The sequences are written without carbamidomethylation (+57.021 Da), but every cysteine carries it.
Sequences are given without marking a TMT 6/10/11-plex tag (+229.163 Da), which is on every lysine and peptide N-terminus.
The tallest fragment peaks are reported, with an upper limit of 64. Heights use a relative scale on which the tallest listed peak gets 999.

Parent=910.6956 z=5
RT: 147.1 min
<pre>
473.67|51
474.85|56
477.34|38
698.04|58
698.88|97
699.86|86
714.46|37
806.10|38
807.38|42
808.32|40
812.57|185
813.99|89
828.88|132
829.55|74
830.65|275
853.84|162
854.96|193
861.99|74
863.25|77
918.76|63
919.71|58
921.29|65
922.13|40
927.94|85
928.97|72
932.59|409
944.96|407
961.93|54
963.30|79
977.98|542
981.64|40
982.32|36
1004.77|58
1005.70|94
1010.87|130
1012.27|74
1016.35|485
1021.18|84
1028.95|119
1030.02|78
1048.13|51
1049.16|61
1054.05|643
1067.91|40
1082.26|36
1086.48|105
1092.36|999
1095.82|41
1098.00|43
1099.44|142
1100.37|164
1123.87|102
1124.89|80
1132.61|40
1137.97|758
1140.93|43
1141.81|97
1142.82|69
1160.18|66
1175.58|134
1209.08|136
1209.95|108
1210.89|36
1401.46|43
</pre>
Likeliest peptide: EIIQDVTLHDLDVANARPQGGQDILSMMGQLMKPK
Probability correct: 0.90
Modified residues: only the fixed ones; Matched intensity: 19%; Bond coverage: 8 of 34; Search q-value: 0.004; Protein match: RuvB-like 1 (RUVBL1, Q9Y265); Order not shown by the fragments: E1-D5, H9-M27, M28-L31, P34-K35
Fragment matches:
473.67: y2
830.65: y3
961.93: y4
828.88: b5
927.94: b6
1028.95: b7
1141.81: b8
1054.05: b27+++
1123.87: b8-H2O
1030.02: b7 13C
1142.82: b8 13C

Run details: organism=Homo sapiens. Enzymatic digestion was performed using trypsin. Data were collected with CID fragmentation on Orbitrap Fusion Lumos. The fragment scans are low resolution (about ±0.5 m/z).